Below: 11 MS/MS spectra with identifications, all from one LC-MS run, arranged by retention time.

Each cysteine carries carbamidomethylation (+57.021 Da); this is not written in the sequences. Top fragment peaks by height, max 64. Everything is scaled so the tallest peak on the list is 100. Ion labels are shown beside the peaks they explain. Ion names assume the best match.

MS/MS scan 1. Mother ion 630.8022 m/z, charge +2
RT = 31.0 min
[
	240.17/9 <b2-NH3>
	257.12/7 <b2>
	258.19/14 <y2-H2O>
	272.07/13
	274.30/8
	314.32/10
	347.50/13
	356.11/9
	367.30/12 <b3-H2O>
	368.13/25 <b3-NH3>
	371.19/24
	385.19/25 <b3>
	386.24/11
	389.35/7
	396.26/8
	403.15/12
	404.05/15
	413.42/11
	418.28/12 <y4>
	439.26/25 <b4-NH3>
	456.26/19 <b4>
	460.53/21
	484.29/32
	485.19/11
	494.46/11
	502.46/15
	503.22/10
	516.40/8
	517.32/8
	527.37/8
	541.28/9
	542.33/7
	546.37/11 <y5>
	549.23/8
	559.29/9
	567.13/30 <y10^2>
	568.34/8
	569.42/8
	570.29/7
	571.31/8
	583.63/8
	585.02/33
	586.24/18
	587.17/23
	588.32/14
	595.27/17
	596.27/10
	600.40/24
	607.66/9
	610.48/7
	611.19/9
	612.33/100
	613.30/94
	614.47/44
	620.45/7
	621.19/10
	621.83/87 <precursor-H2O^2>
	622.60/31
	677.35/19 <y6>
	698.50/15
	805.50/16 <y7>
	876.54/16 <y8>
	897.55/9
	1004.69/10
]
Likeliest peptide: QQQAQMQAAEK, 99%
Elemental formula: C50H85N17O19S
Theoretical neutral mass: 1259.5928 Da
Precursor neutral mass: 1259.590 Da

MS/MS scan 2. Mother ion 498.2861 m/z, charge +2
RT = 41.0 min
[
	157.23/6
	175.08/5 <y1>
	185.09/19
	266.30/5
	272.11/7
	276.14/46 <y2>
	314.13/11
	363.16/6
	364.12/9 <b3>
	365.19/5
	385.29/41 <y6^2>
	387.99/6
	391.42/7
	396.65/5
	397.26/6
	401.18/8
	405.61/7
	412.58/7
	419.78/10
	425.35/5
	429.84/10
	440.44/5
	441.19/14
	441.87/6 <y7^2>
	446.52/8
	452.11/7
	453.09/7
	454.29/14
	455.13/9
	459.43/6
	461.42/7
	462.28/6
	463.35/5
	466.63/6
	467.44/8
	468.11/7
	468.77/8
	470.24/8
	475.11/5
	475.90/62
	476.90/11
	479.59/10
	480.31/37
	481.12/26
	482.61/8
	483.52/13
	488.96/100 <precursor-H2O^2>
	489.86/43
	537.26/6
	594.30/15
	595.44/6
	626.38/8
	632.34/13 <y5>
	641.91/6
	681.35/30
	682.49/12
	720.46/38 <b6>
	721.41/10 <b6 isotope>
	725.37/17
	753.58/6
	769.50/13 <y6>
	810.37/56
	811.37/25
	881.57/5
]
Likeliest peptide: IIHQLDTR, 99%
Elemental formula: C43H74N14O13
Theoretical neutral mass: 994.5560 Da
Precursor neutral mass: 994.558 Da

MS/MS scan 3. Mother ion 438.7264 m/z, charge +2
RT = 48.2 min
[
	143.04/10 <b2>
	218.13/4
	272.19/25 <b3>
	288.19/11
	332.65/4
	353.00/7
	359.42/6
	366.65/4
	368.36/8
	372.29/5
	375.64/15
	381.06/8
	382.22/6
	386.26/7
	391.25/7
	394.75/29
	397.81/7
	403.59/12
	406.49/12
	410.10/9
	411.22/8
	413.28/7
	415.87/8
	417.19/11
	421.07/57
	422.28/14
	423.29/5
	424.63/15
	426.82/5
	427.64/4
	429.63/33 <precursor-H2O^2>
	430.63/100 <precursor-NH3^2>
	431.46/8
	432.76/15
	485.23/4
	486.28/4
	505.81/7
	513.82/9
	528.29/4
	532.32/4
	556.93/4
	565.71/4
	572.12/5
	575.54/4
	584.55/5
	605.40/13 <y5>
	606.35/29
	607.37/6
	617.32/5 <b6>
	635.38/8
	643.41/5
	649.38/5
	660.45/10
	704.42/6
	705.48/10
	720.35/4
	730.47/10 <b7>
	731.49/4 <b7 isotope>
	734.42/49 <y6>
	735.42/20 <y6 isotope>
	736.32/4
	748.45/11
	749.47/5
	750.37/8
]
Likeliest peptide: AAEDMVLK, 98%
Elemental formula: C37H65N9O13S
Theoretical neutral mass: 875.4423 Da
Precursor neutral mass: 875.438 Da

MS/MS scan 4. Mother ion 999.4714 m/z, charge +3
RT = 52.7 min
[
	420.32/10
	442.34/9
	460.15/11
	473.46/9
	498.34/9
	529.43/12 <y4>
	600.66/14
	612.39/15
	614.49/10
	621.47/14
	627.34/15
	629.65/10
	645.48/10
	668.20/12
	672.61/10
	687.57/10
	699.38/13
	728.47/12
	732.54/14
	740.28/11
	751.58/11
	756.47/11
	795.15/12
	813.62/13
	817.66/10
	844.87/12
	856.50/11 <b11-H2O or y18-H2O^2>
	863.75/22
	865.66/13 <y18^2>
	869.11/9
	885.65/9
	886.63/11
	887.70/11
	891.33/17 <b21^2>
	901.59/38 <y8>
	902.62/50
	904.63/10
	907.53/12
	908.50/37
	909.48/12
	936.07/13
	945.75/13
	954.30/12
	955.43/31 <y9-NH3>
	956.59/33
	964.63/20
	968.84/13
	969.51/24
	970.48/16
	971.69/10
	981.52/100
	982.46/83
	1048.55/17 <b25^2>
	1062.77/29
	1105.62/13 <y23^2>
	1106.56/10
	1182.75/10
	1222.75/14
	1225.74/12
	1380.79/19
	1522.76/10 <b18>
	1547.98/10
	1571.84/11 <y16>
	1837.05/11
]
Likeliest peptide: SSVAAGGSVASPPAQSAPATSGDAAPGSMEQPR, 90%
Elemental formula: C122H198N38O48S
Theoretical neutral mass: 2995.3941 Da
Precursor neutral mass: 2995.392 Da

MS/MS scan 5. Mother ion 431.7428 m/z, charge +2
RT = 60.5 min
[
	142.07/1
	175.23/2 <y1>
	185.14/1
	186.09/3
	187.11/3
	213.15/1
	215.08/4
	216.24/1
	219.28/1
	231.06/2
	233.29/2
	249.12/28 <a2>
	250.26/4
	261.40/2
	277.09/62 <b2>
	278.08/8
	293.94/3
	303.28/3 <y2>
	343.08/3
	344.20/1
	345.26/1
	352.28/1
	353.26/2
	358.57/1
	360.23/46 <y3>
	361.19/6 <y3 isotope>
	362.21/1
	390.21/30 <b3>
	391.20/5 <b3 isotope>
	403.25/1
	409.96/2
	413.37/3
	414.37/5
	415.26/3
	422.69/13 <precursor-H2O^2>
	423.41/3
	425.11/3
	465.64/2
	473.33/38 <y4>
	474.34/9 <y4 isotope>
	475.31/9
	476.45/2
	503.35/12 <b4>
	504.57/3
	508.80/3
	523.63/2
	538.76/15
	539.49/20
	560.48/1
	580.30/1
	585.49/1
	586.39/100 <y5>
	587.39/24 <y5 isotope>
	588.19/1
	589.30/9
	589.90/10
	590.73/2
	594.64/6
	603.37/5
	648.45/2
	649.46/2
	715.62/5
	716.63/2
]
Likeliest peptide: FELIGQR, 99%
Elemental formula: C39H63N11O11
Theoretical neutral mass: 861.4709 Da
Precursor neutral mass: 861.471 Da

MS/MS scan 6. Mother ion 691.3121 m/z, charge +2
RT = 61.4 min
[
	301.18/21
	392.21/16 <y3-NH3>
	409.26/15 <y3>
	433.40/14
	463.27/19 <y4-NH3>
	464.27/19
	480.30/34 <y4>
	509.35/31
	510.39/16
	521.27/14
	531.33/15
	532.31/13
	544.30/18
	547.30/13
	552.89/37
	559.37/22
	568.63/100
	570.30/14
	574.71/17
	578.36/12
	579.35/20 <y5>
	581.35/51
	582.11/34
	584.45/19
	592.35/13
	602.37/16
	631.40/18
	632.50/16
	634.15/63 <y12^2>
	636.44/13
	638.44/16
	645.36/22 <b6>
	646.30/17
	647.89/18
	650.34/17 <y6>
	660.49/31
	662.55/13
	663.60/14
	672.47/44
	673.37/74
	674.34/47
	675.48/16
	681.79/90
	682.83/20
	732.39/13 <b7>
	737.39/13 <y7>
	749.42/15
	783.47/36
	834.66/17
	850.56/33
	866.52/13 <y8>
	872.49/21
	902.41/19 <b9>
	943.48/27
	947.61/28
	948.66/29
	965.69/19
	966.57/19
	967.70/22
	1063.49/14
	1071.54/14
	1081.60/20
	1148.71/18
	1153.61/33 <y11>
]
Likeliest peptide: DIGDDESAVAAYR, 99%
Elemental formula: C57H88N16O24
Theoretical neutral mass: 1380.6157 Da
Precursor neutral mass: 1380.610 Da

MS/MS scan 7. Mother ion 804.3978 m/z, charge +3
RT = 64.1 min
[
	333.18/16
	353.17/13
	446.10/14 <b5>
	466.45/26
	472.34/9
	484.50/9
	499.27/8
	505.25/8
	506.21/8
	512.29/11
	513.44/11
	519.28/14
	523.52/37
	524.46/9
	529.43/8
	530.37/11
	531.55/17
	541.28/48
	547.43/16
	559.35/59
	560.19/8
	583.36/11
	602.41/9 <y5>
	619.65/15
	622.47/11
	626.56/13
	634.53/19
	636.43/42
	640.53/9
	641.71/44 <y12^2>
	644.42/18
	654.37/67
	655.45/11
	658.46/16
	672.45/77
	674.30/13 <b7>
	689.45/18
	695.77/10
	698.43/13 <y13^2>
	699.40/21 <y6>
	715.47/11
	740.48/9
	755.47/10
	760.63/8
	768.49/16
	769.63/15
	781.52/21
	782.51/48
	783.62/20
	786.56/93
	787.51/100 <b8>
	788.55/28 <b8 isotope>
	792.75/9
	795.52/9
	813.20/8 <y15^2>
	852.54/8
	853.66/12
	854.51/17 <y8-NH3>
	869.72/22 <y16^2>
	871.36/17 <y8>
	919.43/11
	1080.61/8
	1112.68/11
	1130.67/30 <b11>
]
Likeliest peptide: GSVTTEVLQTNPPSEGDPVVQTR, 90%
Elemental formula: C101H167N29O39
Theoretical neutral mass: 2410.1976 Da
Precursor neutral mass: 2410.172 Da

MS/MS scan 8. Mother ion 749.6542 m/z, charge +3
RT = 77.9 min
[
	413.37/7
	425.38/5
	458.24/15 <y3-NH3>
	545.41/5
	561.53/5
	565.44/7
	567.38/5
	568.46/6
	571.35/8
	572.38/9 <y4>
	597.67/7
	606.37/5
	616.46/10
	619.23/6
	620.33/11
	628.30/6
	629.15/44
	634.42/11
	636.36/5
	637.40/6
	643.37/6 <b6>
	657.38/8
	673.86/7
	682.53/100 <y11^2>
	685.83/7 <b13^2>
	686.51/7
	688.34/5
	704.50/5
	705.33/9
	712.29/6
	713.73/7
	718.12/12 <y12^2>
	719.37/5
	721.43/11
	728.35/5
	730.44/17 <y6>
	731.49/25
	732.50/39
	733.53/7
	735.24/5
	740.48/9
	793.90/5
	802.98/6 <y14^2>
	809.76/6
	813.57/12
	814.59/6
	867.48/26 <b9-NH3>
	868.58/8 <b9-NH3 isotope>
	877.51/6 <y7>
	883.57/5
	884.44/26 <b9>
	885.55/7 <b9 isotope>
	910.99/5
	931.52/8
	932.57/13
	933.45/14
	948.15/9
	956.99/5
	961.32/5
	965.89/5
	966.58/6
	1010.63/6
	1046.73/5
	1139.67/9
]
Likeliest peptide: DSNPDNLGAPDNCFTGPWNR, 90%
Elemental formula: C94H135N29O34S
Theoretical neutral mass: 2245.9447 Da
Precursor neutral mass: 2245.941 Da

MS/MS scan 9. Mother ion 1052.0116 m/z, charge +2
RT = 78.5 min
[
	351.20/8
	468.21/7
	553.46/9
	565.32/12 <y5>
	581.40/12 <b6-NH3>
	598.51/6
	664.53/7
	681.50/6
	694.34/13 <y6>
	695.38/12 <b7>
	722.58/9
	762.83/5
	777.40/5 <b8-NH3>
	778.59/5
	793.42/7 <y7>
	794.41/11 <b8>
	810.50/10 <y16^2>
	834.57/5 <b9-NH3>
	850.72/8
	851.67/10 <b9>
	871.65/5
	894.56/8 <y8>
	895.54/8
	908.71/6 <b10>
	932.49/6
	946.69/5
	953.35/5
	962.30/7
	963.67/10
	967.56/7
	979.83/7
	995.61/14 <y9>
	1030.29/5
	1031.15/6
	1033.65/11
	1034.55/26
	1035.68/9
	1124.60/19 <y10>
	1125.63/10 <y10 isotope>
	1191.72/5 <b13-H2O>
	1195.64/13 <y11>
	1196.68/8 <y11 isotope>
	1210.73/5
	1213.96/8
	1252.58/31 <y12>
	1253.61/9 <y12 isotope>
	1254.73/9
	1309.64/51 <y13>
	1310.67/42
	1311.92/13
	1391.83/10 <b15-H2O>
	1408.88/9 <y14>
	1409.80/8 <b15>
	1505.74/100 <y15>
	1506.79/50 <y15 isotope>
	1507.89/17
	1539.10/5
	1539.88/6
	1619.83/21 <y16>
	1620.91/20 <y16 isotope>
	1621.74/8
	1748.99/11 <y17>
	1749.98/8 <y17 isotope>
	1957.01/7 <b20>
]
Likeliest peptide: GLAIENPVGGAETTVESEAMK, 99%
Elemental formula: C88H147N23O34S
Theoretical neutral mass: 2102.0201 Da
Precursor neutral mass: 2102.009 Da

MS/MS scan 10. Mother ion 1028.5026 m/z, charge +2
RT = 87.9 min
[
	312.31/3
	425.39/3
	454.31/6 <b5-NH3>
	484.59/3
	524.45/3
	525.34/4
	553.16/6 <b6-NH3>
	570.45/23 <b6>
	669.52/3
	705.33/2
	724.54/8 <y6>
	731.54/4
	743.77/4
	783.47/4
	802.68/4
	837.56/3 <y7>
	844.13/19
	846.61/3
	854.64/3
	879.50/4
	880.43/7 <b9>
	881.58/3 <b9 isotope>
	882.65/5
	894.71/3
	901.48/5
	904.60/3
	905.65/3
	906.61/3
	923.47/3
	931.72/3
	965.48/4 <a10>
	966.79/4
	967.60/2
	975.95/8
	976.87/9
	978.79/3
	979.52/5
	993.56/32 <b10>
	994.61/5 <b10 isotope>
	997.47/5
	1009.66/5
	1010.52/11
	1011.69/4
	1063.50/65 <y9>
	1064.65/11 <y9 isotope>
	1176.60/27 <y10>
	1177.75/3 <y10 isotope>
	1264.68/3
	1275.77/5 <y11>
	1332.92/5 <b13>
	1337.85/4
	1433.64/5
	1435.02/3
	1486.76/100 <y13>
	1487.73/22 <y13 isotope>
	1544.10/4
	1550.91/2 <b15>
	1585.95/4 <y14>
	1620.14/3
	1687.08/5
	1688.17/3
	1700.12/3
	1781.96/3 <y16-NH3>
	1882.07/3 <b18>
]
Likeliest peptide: ADAVNVPNVLPELSMDDTR, 99%
Elemental formula: C86H142N24O32S
Theoretical neutral mass: 2054.9943 Da
Precursor neutral mass: 2054.991 Da

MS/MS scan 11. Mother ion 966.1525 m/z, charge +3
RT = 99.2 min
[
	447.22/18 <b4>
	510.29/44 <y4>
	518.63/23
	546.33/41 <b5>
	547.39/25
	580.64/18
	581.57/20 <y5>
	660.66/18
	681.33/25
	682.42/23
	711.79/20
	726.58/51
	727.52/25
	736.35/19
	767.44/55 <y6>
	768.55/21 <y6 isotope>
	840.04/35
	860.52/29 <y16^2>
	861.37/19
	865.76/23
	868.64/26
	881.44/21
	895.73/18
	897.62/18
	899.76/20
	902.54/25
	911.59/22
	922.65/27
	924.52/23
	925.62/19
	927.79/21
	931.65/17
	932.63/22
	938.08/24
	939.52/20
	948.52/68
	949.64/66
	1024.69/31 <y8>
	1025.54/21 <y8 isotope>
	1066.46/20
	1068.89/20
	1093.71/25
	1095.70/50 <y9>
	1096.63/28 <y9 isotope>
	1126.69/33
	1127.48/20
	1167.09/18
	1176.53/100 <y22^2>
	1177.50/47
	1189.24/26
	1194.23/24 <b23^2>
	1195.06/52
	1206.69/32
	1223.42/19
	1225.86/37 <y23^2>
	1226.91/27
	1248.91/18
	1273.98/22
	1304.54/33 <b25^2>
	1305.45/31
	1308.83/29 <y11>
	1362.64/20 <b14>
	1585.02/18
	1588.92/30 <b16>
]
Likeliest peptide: GILYVPDYAANAGGLINVAQEWAGYDR, 99%
Elemental formula: C132H194N34O40
Theoretical neutral mass: 2895.4192 Da
Precursor neutral mass: 2895.436 Da

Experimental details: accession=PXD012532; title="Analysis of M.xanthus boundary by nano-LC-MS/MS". Source organism: Myxococcus xanthus DK 1622. Conditions of this sample: strain: DK1622; material: colony cells from interaction zone; medium: CTT agar (1.5%); pairing: wild type with wild type (non-boundary); genotype: wild type. Proteins were subjected to digestion with trypsin. Mass spectrometer LTQ Orbitrap Velos, fragmentation CID. Expect fragment mass errors of up to 0.5 m/z.